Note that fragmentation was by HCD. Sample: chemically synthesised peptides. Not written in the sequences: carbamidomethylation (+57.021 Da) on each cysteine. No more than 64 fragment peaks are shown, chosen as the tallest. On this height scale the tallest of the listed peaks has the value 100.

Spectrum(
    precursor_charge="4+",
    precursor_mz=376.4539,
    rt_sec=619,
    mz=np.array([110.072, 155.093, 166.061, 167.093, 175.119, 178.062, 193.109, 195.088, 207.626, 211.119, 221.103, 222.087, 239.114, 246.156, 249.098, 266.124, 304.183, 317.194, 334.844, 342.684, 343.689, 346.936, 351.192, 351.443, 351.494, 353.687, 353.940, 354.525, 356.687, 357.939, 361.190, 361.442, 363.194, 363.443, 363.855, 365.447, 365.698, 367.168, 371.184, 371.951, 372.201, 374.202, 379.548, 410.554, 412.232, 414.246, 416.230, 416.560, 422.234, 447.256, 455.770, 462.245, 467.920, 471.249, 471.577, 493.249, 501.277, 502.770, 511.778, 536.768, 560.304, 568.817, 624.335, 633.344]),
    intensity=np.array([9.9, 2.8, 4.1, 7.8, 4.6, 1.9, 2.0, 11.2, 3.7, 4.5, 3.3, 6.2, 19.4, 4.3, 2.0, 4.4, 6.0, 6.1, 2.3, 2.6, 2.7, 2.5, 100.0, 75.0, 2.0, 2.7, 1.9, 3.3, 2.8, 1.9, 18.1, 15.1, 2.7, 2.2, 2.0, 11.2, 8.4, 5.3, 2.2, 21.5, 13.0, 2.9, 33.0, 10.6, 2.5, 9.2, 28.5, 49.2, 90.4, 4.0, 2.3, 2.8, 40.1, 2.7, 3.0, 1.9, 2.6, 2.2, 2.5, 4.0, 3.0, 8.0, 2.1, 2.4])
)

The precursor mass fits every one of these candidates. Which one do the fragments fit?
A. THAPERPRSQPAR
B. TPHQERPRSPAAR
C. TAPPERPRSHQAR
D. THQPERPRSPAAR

It's D: THQPERPRSPAAR.

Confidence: 0.99
Annotated peaks: imm. H (110.072); y1 (175.119); y4^2 (207.626); a2 (211.119); b2-18 (221.103); b2 (239.114); y2 (246.156); int. HQ (266.124); y8^3 (304.183); y3 (317.194); b8^3 (334.844); y12^4 (351.192); y12^4 13C (351.443); b9^3 (363.855); b3 (367.168); parent-18^4 (371.951); parent-17^4 (372.201); y10^3 (379.548); int. RSPA (412.232); y4 (414.246); y11^3 (422.234); y8-17^2 (447.256); y8^2 (455.770); y12^3 (467.920); b8-17^2 (493.249); y5 (501.277); y9-17^2 (511.778); b9-17^2 (536.768); y10-17^2 (560.304); y10^2 (568.817); y11-17^2 (624.335)